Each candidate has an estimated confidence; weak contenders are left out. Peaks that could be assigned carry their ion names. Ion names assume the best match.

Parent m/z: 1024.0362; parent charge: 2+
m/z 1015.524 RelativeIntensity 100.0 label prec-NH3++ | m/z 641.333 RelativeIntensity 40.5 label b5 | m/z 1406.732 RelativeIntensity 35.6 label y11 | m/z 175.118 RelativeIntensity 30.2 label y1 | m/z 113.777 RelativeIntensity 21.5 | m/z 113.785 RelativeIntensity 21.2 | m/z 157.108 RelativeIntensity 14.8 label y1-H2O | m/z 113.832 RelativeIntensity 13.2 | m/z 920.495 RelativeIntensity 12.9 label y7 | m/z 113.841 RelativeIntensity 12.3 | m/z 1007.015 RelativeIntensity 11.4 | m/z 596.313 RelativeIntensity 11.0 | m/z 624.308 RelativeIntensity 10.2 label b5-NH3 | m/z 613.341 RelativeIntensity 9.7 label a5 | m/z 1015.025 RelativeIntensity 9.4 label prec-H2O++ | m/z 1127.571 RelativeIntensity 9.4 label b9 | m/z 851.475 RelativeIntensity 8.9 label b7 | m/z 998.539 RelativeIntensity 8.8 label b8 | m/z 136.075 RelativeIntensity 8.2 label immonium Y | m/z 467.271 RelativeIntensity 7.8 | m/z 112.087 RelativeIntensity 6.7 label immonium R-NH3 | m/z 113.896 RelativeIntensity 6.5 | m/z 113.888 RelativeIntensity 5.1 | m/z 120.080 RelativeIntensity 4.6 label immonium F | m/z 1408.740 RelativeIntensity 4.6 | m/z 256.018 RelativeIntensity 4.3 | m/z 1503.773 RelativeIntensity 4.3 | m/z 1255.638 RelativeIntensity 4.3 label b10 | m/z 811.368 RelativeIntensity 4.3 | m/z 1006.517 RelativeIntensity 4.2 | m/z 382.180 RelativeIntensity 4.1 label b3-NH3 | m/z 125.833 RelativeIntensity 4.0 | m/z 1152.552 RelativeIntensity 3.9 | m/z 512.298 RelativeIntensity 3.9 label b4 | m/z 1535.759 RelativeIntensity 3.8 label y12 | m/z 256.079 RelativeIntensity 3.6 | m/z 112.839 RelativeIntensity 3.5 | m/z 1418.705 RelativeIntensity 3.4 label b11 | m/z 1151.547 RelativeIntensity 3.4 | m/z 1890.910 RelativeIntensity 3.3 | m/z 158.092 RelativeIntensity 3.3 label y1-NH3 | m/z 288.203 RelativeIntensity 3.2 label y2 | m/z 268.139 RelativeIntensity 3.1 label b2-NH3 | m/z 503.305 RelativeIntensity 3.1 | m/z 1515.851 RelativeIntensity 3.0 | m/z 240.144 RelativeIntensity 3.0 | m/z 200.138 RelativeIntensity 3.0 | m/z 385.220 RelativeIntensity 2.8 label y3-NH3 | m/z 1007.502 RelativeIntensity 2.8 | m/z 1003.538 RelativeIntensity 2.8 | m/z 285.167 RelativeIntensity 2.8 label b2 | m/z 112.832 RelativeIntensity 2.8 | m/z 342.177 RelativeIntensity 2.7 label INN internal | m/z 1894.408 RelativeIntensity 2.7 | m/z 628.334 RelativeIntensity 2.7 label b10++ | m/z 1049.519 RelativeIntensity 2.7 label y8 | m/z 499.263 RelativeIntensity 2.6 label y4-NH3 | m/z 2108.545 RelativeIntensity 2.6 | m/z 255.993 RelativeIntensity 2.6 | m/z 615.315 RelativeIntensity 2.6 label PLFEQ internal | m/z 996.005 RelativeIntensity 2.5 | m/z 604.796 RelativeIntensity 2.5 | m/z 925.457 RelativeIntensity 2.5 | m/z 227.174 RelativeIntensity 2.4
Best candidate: RQNLEPLFEQYINNLR [0.99]
Matched intensity: 65%
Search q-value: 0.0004
Observed mass: 2046.058 Da
Cleavage: one end was not made by the enzyme
Stretches of unproven order: R1-Q2, N3-L4, P6-L7, I12-N14

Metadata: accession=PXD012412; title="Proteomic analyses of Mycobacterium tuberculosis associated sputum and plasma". Species listed for the study: Mycobacterium tuberculosis and Homo sapiens. Sample details: extract: FASP tryptic digest. Digestion of the proteins employed trypsin. Fragmentation: HCD; instrument: Q Exactive.